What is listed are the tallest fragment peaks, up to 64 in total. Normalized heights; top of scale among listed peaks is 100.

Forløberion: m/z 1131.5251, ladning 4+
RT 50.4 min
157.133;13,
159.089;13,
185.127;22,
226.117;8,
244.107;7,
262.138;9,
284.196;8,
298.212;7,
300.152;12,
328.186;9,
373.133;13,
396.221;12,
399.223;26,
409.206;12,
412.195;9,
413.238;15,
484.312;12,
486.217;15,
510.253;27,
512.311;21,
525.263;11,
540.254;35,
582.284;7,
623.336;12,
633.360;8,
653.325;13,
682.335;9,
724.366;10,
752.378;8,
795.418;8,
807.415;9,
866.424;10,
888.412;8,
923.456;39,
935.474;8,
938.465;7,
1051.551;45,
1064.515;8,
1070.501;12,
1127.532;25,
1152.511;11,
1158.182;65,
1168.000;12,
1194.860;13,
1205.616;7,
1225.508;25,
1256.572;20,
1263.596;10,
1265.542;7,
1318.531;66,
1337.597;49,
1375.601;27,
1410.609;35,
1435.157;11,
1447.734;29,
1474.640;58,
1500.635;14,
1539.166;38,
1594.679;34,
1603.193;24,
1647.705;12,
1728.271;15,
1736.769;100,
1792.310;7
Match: ALVDLPAGWQPGIQEGAALWDEEWDKFEDEGFGNEITFDK
Reliability: near certain, 99%
Lower-ranked matches: none in contention
PTMs: none | Chemical formula: C207H292N48O67 | Calculated monoisotopic mass: 4522.0917 Da | Backbone bonds with an ion: 23 of 39 | Precursor neutral mass: 4522.071 Da | Order not fixed by the main ion series: A1-L2, L5-Q10, P11-G12, G16-A17, A18-W20, E22-D25, E28-D29, F32-G33, D39-K40
Annotation:
157.133;13 "a2",
159.089;13 "imm(W)",
185.127;22 "b2",
226.117;8 "int(QP)",
244.107;7 "int(GW)",
262.138;9 "y2",
284.196;8 "b3",
298.212;7 "none",
300.152;12 "none",
328.186;9 "int(LVD)",
373.133;13 "none",
396.221;12 "int(QPGI)",
399.223;26 "b4",
409.206;12 "y3",
412.195;9 "int(WQP)",
413.238;15 "none",
484.312;12 "none",
486.217;15 "none",
510.253;27 "y4",
512.311;21 "none",
525.263;11 "int(PGIQE)",
540.254;35 "int(PAGWQ)",
582.284;7 "int(PGIQEG)",
623.336;12 "y5",
633.360;8 "none",
653.325;13 "none",
682.335;9 "none",
724.366;10 "none",
752.378;8 "y6",
795.418;8 "none",
807.415;9 "none",
866.424;10 "y7",
888.412;8 "y15++",
923.456;39 "none",
935.474;8 "none",
938.465;7 "none",
1051.551;45 "b10",
1064.515;8 "none",
1070.501;12 "y9",
1127.532;25 "y10",
1152.511;11 "none",
1158.182;65 "y30+++",
1168.000;12 "y19++",
1194.860;13 "none",
1205.616;7 "b12",
1225.508;25 "y20++",
1256.572;20 "y11",
1263.596;10 "none",
1265.542;7 "none",
1318.531;66 "none",
1337.597;49 "none",
1375.601;27 "none",
1410.609;35 "y23++",
1435.157;11 "none",
1447.734;29 "none",
1474.640;58 "y25++",
1500.635;14 "y13",
1539.166;38 "y26++",
1594.679;34 "y27-NH3++",
1603.193;24 "y27++",
1647.705;12 "y14",
1728.271;15 "y30-NH3++",
1736.769;100 "y30++",
1792.310;7 "b32-NH3++"

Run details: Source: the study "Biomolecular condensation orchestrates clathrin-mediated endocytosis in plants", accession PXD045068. The sample is from Arabidopsis thaliana. Experimental condition: strain: PSB-D; material: cell suspension culture. The sample was digested using trypsin. For these measurements the instrument was Q Exactive.